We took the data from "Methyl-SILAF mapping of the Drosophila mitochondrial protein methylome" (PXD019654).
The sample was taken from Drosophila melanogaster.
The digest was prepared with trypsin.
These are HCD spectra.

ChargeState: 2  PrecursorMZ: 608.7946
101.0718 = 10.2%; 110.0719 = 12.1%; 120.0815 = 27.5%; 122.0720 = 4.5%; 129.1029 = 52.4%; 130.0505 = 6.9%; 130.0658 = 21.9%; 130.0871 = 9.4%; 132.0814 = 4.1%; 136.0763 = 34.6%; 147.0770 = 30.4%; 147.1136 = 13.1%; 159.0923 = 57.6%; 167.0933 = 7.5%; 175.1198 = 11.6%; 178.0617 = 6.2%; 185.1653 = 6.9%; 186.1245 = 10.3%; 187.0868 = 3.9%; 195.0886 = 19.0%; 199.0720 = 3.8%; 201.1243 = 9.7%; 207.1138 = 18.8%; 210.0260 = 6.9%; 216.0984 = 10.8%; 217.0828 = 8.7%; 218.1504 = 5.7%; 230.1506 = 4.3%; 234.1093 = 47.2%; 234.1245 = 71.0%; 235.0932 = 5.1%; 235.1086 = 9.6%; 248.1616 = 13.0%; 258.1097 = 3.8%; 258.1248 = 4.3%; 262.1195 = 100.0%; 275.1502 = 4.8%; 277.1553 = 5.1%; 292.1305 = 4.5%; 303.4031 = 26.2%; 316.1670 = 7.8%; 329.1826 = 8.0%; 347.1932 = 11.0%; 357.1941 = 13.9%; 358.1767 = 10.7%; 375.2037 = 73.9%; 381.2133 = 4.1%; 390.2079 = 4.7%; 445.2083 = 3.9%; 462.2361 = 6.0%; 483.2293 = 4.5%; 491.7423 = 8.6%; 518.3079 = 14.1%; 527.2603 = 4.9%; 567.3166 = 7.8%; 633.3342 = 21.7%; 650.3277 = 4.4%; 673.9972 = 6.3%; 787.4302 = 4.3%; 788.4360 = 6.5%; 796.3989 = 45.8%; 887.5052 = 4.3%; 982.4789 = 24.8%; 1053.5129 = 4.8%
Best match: YAWYDKNTR (99%)
Elemental formula: C56H77N15O16
Monoisotopic mass: 1215.5673 Da
Mass error: +6.1 ppm
Backbone bonds with an ion: 7 of 8
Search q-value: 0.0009
Protein match: 26-29kD-proteinase (CtsK1, Q9V3U6)
Organism: Drosophila melanogaster
Cleavage: one end was not made by the enzyme
Order taken from the database: N7-T8
Peak labels: 136.08 -> imm. Y | 159.09 -> imm. W | 175.12 -> y(1) | 207.11 -> a(2) | 235.11 -> b(2) | 390.21 -> y(3) | 483.23 -> y(7)-NH3(2+) | 491.74 -> y(7)(2+) | 518.31 -> y(4) | 527.26 -> y(8)(2+) | 633.33 -> y(5) | 796.40 -> y(6) | 982.48 -> y(7) | 1053.51 -> y(8)